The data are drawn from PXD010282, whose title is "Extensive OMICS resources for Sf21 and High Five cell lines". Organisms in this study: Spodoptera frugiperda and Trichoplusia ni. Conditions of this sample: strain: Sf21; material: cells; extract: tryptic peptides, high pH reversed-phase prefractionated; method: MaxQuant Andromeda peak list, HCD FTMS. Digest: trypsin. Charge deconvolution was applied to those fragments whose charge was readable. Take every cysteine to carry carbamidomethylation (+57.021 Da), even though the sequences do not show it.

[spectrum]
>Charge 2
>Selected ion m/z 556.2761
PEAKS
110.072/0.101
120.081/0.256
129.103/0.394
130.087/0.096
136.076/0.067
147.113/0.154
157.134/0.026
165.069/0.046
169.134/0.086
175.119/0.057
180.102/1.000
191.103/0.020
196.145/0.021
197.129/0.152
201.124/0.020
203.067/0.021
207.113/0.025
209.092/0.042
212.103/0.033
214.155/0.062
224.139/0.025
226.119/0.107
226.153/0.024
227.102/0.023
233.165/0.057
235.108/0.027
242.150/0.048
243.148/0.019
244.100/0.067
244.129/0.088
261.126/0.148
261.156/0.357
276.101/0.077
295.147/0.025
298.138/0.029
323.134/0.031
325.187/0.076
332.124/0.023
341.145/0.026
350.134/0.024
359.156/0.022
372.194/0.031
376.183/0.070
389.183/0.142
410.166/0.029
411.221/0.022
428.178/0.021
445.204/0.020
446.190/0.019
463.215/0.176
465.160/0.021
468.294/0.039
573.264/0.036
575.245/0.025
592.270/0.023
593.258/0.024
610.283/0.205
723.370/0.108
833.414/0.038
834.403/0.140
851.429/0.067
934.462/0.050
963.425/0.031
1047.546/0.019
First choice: LM(+15.99)QLFSDNK
Reliability: near certain
Mods: oxidation on M2; Chemical formula: C48H78N12O16S; Theoretical neutral mass: 1110.5379 Da; Precursor error: -0.3 ppm; Explained intensity: 59%; Bond coverage: 7 of 8; Observed mass: 1110.538 Da
Peak identities: 129.103: y1-H2O, 261.156: y2, 120.081: immonium F, 610.283: y5, 463.215: y4, 147.113: y1, 197.129: b2-CH4SO, 261.126: b2, 389.183: b3, 834.403: y7-NH3, 723.370: y6, 130.087: y1-NH3, 244.129: y2-NH3, 276.101: M(+15.99)Q internal, 325.187: b3-CH4SO, 376.183: y3, 851.429: y7, 214.155: QL-CO internal, 934.462: y8-CH4SO, 242.150: QL internal, 833.414: y7-H2O, 235.108: FS internal, 207.113: FS-CO internal, 593.258: y5-NH3, 350.134: FSD internal, 592.270: y5-H2O, 332.124: FSD-H2O internal, 359.156: y3-NH3, 203.067: SD internal, 445.204: y4-H2O, 446.190: y4-NH3, 243.148: y2-H2O